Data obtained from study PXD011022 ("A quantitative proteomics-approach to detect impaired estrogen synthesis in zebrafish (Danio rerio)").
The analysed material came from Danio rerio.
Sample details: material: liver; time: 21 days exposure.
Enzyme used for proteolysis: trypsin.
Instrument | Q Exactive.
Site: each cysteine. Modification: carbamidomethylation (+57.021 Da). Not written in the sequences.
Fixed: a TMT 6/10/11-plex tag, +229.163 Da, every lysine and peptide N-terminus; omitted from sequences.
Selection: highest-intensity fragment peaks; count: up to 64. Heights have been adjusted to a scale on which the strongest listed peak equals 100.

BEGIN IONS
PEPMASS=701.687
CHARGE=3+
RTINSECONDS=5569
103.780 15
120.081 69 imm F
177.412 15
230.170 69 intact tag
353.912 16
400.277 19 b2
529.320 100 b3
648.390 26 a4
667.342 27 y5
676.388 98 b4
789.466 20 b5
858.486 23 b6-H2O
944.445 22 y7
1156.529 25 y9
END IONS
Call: GLEFLSAPDNYYESLR
Posterior probability: 90%
Runners-up: none
Mods: only the fixed ones
Formula: C93[13C]4H144N21[15N]O30
Calculated monoisotopic mass: 2102.0523 Da
Matched intensity: 92%
Cleavages seen: 7 of 15
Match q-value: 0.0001